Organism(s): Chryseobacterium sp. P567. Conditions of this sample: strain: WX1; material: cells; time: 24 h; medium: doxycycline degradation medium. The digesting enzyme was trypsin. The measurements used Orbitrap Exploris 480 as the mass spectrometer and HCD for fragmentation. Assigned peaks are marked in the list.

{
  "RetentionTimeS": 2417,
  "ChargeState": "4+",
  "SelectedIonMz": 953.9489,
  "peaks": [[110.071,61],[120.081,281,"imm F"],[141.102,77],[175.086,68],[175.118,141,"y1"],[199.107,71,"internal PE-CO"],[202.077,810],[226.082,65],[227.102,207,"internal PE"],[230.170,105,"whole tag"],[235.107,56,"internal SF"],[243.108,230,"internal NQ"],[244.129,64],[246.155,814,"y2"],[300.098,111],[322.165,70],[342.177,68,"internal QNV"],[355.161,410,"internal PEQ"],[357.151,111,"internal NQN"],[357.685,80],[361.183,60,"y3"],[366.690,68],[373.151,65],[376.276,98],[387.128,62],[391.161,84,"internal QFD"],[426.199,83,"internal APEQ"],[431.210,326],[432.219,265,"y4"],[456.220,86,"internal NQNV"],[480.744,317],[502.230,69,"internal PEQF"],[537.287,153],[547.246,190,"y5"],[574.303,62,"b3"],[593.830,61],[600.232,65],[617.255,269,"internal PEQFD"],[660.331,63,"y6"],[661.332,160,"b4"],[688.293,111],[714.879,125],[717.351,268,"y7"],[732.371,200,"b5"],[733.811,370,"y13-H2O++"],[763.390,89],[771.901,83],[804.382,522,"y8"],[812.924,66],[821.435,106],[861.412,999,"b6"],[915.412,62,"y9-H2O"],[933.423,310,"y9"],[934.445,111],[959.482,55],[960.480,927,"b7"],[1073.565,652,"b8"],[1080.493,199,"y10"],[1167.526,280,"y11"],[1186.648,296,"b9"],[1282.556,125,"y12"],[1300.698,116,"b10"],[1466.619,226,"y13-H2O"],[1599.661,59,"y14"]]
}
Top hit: [TMT6plex]-ETNSAEVLLNQNVAPEQFDW[Oxidation]DSFESGLDADAR
P(correct): 70%
Measured neutral mass: 3811.766 Da